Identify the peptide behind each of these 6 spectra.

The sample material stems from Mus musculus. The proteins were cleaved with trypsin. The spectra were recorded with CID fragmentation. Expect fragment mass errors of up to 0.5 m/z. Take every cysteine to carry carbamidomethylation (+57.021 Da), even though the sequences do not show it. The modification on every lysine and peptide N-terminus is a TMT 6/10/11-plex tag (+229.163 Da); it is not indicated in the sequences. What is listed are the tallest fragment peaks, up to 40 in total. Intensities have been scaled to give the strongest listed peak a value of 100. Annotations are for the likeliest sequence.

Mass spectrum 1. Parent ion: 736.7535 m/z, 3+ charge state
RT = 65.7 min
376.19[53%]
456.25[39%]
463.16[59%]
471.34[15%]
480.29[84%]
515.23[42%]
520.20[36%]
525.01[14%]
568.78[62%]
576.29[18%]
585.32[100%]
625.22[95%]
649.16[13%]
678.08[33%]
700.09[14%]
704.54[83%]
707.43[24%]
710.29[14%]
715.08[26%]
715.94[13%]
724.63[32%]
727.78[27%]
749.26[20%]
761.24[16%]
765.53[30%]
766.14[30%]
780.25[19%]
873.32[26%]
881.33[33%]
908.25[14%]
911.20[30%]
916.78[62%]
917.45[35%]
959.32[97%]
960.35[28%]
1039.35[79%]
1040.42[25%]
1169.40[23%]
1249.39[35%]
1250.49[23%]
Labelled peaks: y1 +K at 376.19, y2 +S at 463.16, y4 +SQ at 678.08, y5 +A at 749.26, y7 +PL at 959.32, y7^2 at 480.29, y9 +PL at 1169.40, y9^2 at 585.32, y10^2 +Q at 649.16, y11^2 +M at 715.08, b3 +SPT at 515.23, b6 +PPA at 780.25, b7 +M at 911.20, b8 +Q at 1039.35, b8^2 at 520.20, b9^2 +P at 568.78, b10 +L at 1249.39, b10^2 at 625.22, b13^2 +PLA at 765.53, b15^2 +SQ at 873.32, b16^2 +S at 916.78, y9-18^2 at 576.29, y7 isotope at 960.35, b8 isotope at 1040.42, b10 isotope at 1250.49
Suggested sequence: SPTPPAMQPLPLASQSK
Est. probability: 99%
Runners-up: none
Modified residues: only the fixed ones; Residues whose order the peaks leave open: S1-T3, P4-A6, P11-L12, S14-Q15

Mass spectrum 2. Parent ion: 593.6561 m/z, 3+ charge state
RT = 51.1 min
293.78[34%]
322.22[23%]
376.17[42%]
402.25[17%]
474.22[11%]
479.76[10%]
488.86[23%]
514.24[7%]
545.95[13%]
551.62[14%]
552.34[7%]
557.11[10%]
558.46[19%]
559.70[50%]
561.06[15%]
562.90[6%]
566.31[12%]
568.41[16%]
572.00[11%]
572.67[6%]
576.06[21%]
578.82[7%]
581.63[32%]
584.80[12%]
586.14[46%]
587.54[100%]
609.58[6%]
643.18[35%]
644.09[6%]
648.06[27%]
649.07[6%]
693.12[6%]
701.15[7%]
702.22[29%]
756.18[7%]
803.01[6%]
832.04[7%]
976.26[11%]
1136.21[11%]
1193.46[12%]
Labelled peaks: y1 +K at 376.17, y3 +PI at 586.14, y3^2 at 293.78, y4 +G at 643.18, y4^2 at 322.22, y5 +C at 803.01, y5^2 at 402.25, y7^2 +GS at 474.22, y9^2 +PS at 566.31, y10^2 +S at 609.58, b3 +SML at 561.06, b4 +S at 648.06, b6 +PS at 832.04, b8 +GS at 976.26, b9 +C at 1136.21, b9^2 at 568.41, b10 +G at 1193.46, b12^2 +PI at 702.22, y9-18^2 at 557.11, b8-18^2 at 479.76, b9-18^2 at 559.70, b12-18^2 at 693.12, parent-18^3 at 587.54, y4 isotope at 644.09, b4 isotope at 649.07
Suggested sequence: SMLSPSGSCGPIK
Est. probability: 99%
Runners-up: none
Modified residues: only the fixed ones; Residues whose order the peaks leave open: S1-L3, P5-S6, G7-S8, P11-I12

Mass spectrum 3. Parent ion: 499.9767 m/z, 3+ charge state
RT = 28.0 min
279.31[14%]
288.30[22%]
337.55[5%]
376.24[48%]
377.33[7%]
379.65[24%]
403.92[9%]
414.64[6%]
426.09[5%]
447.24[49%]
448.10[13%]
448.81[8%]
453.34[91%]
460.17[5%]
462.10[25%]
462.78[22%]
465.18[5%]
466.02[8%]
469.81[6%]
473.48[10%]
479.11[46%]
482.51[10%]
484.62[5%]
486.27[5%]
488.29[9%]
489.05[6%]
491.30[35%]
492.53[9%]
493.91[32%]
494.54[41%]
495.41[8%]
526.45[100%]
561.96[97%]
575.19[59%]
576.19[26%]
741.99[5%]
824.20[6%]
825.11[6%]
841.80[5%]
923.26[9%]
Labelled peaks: y1 +K at 376.24, y2 +A at 447.24, y3 +Q at 575.19, y3^2 at 288.30, y4^2 +V at 337.55, y7^2 +TGS at 460.17, b6 at 824.20, b7 +V at 923.26, b7^2 at 462.78, b8^2 +Q at 526.45, b9^2 +A at 561.96, b6-18^2 at 403.92, b7-18^2 at 453.34, parent-18^3 at 493.91, y1 isotope at 377.33, y2 isotope at 448.10, y3 isotope at 576.19
Suggested sequence: HLVTGSVQAK
Est. probability: 95%
Runners-up: none
Modified residues: only the fixed ones; Residues whose order the peaks leave open: H1-V3, T4-S6

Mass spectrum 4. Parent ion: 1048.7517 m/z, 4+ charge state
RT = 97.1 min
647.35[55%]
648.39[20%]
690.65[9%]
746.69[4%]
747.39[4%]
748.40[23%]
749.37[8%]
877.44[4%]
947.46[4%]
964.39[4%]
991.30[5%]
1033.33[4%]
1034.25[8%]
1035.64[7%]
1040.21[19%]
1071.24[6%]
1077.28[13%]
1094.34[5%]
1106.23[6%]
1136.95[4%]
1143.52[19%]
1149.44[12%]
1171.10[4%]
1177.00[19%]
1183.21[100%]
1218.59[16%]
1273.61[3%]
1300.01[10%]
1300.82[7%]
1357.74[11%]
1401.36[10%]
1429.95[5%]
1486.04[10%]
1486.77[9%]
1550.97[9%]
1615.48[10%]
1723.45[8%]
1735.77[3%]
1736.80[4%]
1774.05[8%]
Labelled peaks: y4 at 647.35, y5 +T at 748.40, y6 +E at 877.44, y7 +S at 964.39, y30^3 at 1177.00, b11^2 at 690.65, b14 +LQD at 1735.77, b21^2 at 1300.01, b25^2 at 1486.04, y7-17 at 947.46, y4 isotope at 648.39, y5 isotope at 749.37, b14 isotope at 1736.80
Suggested sequence: VTFSATSQAQELQDPSQHSYYDSGLEESETPSSK
Est. probability: 90%
Runners-up: none
Modified residues: only the fixed ones; Residues whose order the peaks leave open: V1-S4, A5-E11, L12-D14, P15-Y21, D22-L25, P31-K34

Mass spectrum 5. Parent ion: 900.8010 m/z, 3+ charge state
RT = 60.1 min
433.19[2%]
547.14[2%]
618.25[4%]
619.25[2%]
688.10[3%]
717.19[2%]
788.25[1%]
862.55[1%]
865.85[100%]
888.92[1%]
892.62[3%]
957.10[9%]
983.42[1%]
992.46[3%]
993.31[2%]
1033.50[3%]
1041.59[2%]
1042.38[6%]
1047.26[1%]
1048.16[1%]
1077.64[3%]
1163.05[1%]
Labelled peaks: y3 +NGK at 547.14, y4 +A at 618.25, y5 +V at 717.19, b5 at 688.10, b16^2 at 957.10, b17^2 +A at 992.46, b18^2 +V at 1042.38, b19^2 +A at 1077.64, y4 isotope at 619.25
Suggested sequence: TAGTQPYVGTDTTENFAVANGK
Est. probability: 90%
Runners-up: none
Modified residues: only the fixed ones; Residues whose order the peaks leave open: T1-Q5, P6-F16, N20-K22

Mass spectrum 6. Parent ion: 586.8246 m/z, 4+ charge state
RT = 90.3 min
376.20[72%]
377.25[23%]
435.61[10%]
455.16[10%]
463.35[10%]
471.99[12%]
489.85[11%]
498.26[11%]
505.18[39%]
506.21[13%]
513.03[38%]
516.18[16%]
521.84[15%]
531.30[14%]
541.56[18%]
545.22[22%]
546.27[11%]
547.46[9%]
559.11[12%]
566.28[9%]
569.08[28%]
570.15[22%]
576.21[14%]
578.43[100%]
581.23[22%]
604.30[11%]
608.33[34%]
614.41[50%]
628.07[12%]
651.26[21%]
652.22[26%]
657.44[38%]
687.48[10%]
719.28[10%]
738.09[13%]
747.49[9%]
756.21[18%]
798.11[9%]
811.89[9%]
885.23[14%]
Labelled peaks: y1 +K at 376.20, y2 +E at 505.18, y3 +A at 576.21, y7^2 at 531.30, y10^2 +ALQ at 687.48, y11^2 +T at 738.09, b8^2 at 521.84, b9^2 +L at 578.43, b8-18^2 at 513.03, y1 isotope at 377.25, y2 isotope at 506.21
Suggested sequence: AQEQLATALQNLEEAEK
Est. probability: 90%
Runners-up: none
Modified residues: only the fixed ones; Residues whose order the peaks leave open: A1-A6, N11-E14